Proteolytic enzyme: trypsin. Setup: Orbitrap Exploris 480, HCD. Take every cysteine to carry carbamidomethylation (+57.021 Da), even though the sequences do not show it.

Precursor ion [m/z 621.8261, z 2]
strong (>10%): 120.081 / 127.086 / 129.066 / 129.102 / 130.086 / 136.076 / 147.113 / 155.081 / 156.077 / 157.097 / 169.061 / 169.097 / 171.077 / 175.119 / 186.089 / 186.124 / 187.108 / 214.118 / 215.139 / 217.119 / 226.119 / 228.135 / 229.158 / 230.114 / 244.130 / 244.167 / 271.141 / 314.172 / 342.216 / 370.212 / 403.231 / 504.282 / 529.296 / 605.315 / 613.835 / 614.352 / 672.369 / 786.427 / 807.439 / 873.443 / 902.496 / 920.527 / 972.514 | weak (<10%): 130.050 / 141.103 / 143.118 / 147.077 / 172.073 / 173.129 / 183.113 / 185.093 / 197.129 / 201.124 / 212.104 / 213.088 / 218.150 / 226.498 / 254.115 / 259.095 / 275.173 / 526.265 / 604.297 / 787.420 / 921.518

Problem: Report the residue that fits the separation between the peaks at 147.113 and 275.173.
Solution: Here the gap is 128.060, a match for glutamine (Q) with its residue mass of 128.059.

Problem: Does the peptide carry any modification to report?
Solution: Yes, specifically carbamylation on the N-terminus.

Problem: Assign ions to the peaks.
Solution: 147.113: y1 +K, 275.173: y2 +Q, 403.231: y4 +GA, 504.282: y5 +T, 672.369: y7 +PA, 873.443: y9 +SN, 972.514: y10 +V, 157.097: b1 +(+43.01)-L, 271.141: b2 +N, 370.212: b3 +V, 130.086: y1-NH3, 254.115: b2-NH3, 129.102: a1, 342.216: a3, 212.104: internal-ATG-H2O, 230.114: internal-ATG, 526.265: internal-PATGAQ

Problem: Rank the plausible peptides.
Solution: (+43.01)-LNVSNPATGAQK [0.85]

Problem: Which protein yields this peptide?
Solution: 40S ribosomal protein S6 (RPS6, A0ABP0B6W6, Sporothrix eucalyptigena), residues 3 to 14.

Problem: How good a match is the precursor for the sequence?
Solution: Calc. m/z 621.8255, error +1.0 ppm.

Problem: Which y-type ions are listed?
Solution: y1, y2, y4, y5, y7, y9 and y10.

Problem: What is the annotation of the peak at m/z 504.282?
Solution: For m/z 504.282, the assignment is y5: the last 5 residues (TGAQK), charge 1+.